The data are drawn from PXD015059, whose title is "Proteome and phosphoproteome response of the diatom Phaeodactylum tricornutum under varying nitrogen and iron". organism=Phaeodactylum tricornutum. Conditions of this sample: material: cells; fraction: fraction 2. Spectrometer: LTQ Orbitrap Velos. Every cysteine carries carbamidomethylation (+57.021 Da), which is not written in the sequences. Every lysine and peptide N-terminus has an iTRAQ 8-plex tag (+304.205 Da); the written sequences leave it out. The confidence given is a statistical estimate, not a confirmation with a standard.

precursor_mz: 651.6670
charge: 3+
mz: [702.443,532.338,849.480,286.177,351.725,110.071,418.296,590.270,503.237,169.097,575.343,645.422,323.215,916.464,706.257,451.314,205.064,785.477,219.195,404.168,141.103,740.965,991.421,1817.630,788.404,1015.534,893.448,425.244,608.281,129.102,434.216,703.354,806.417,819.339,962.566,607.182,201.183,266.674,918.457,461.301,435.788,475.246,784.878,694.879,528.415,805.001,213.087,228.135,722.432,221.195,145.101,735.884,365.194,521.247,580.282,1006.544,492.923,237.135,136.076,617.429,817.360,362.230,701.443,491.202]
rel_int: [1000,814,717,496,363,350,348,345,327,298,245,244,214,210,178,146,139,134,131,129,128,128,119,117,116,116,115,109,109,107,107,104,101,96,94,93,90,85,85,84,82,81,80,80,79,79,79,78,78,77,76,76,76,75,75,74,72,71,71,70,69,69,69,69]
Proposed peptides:
  INLGM[+15.9949]LSSS[+79.9663]GAHVPAV, moderate
  INLGM[+15.9949]LSS[+79.9663]SGAHVPAV, very low
Observed mass: 1951.979 Da
Explained peaks for the first candidate: y3 286.177, y8 817.360, y10 991.421, b1 418.296, b2 532.338, b3 645.422, b4 702.443, b5 849.480, b6 962.566, b12^2 784.878, b15^2 918.457, y9-H3PO4 806.417, y10-H3PO4 893.448, y11-H3PO4 1006.544, b5-CH4SO 785.477, b12-H3PO4^2 735.884, a3 617.429, internal PA-CO 141.103, internal PA 169.097, internal GM[+15.9949] 205.064, internal NL 228.135, internal HV 237.135, internal GAHV 365.194, imm H 110.071